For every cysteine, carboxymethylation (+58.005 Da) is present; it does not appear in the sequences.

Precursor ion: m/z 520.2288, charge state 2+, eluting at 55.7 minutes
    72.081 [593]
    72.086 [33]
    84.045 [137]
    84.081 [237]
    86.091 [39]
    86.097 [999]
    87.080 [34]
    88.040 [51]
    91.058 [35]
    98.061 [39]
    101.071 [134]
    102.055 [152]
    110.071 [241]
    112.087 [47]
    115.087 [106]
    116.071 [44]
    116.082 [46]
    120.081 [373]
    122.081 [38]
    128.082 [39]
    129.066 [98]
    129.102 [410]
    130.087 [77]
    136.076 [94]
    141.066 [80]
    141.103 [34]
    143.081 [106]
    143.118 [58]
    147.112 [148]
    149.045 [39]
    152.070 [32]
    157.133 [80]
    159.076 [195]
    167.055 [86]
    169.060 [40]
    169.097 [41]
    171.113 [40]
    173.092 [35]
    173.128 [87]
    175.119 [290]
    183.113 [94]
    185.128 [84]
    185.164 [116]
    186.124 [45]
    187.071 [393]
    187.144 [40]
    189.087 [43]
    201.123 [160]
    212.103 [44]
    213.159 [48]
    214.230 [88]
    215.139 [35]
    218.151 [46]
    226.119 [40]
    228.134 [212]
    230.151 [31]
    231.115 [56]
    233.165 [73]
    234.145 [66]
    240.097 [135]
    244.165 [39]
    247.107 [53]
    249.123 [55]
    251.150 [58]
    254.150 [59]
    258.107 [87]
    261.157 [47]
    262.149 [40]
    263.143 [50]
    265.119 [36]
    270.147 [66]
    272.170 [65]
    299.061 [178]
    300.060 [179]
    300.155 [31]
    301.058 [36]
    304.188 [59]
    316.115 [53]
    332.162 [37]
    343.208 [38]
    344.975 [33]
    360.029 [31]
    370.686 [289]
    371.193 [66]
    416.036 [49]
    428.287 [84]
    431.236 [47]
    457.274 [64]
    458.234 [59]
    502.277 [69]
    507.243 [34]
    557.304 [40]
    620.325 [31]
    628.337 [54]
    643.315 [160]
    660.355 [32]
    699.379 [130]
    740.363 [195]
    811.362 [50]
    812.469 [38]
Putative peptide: TVMVADCSR
Estimated confidence: more likely than not
Next best: none found
Observed mass: 1038.443 Da
Ion assignments:
- 175.119: y1 +R
- 262.149: y2 +S
- 201.123: b2 +TV
- 332.162: b3 +M
- 431.236: b4 +V
- 502.277: b5 +A
- 183.113: b2-H2O
- 173.128: a2
- 72.081: Imm-V
- 88.040: Imm-D
- 112.087: Imm-R-NH3

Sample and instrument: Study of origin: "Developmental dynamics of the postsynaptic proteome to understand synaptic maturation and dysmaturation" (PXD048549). Species in the dataset: Callithrix jacchus and Mus musculus. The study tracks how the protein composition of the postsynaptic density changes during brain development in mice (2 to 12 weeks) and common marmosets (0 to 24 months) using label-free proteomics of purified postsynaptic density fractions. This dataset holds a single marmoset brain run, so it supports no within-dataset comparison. The sample: health: normal; time: adult; extract: postsynaptic density fraction. Proteins were subjected to digestion with trypsin. Measured on Q Exactive HF-X (HCD).